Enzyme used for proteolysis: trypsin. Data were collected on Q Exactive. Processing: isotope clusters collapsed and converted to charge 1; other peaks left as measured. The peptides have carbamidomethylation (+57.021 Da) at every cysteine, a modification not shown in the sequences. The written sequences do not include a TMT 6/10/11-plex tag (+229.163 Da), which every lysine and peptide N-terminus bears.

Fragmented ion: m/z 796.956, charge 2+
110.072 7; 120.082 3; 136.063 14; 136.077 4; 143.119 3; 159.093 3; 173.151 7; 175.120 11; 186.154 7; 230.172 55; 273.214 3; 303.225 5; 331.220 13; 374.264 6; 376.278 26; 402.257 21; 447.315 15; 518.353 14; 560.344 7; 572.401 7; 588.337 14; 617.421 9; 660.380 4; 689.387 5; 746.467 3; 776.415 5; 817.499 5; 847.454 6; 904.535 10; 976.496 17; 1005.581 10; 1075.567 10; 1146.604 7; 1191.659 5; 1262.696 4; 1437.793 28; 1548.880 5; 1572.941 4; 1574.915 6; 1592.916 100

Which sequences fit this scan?
* TAWTSAEVAAK: confident, 99%

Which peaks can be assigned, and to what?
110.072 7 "none"; 120.082 3 "none"; 136.063 14 "none"; 136.077 4 "none"; 143.119 3 "none"; 159.093 3 "immonium W"; 173.151 7 "none"; 175.120 11 "none"; 186.154 7 "none"; 230.172 55 "intact tag"; 273.214 3 "none"; 303.225 5 "a_1"; 331.220 13 "b_1"; 374.264 6 "a_2"; 376.278 26 "y_1"; 402.257 21 "b_2"; 447.315 15 "y_2"; 518.353 14 "y_3"; 560.344 7 "a_3"; 572.401 7 "none"; 588.337 14 "b_3"; 617.421 9 "y_4"; 660.380 4 "none"; 689.387 5 "b_4"; 746.467 3 "y_5"; 776.415 5 "b_5"; 817.499 5 "y_6"; 847.454 6 "b_6"; 904.535 10 "y_7"; 976.496 17 "b_7"; 1005.581 10 "y_8"; 1075.567 10 "b_8"; 1146.604 7 "b_9"; 1191.659 5 "y_9"; 1262.696 4 "y_10"; 1437.793 28 "none"; 1548.880 5 "none"; 1572.941 4 "none"; 1574.915 6 "none"; 1592.916 100 "p"

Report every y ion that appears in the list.
y1, y2, y3, y4, y5, y6, y7, y8, y9 and y10.

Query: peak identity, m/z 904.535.
m/z 904.535 is assigned as y_7, that is, the last 7 residues (SAEVAAK), charge 1+.

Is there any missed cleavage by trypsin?
The peptide contains none.

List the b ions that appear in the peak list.
b1, b2, b3, b4, b5, b6, b7, b8 and b9.